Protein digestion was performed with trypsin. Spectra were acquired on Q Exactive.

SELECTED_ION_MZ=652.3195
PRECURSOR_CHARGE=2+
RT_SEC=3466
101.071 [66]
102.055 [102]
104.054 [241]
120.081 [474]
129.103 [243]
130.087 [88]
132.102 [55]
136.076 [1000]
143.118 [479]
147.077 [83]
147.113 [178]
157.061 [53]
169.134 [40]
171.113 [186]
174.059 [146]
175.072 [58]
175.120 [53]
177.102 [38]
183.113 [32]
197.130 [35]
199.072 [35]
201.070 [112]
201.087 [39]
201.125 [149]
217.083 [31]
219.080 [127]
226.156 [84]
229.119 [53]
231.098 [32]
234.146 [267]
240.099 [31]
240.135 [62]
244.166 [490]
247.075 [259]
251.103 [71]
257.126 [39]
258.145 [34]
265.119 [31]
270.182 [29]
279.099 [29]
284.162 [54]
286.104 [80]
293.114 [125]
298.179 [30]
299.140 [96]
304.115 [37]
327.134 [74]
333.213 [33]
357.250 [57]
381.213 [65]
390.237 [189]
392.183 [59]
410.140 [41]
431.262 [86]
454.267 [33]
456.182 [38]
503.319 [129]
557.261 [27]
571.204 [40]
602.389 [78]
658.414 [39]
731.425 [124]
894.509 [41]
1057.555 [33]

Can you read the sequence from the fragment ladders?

For the precursor at m/z 652.3195 in charge state 2+, the neutral mass is 1302.624 Da.

From a start of water plus a proton (19.018), the y ions read from the C-terminal end:
y1 147.113: +128.095 = K
y2 234.146: +87.033 = S
y3 333.213: +99.067 = V
y4 390.237: +57.024 = G
y5 503.319: +113.082 = L/I
y6 602.389: +99.070 = V
y7 731.425: +129.036 = E
y9 1057.555: +326.130 = a mass that would fit Y + Y
Subtract the last y ion from the whole peptide (MH+): 246.08 = a gap that could be D + M

b series, reading in from the N-terminus, initial value a proton (1.007):
b2 247.075: +246.068 = a gap that could be D + M
b3 410.140: +163.065 = Y

Given the precursor mass, the b ion at 410.140 and the y ion at 731.425 break bonds that are 163.07 apart: Y

From these steps alone: [gap 246.068]YYEVLGVSK. L is written for L/I.

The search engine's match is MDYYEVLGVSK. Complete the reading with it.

MD accounts for the 246.068 gap (calc. 246.067).
Peptide mass: 1302.617 Da (calculated).

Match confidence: confident, 99%
Peak identities: 147.113 -> y1 | 234.146 -> y2 | 333.213 -> y3 | 390.237 -> y4 | 503.319 -> y5 | 602.389 -> y6 | 731.425 -> y7 | 894.509 -> y8 | 1057.555 -> y9 | 247.075 -> b2 | 410.140 -> b3 | 129.103 -> y1-H2O | 130.087 -> y1-NH3 | 219.080 -> a2 | 270.182 -> internal-VLG | 392.183 -> internal-YEV | 571.204 -> internal-DYYE | 102.055 -> immonium E | 104.054 -> immonium M | 136.076 -> immonium Y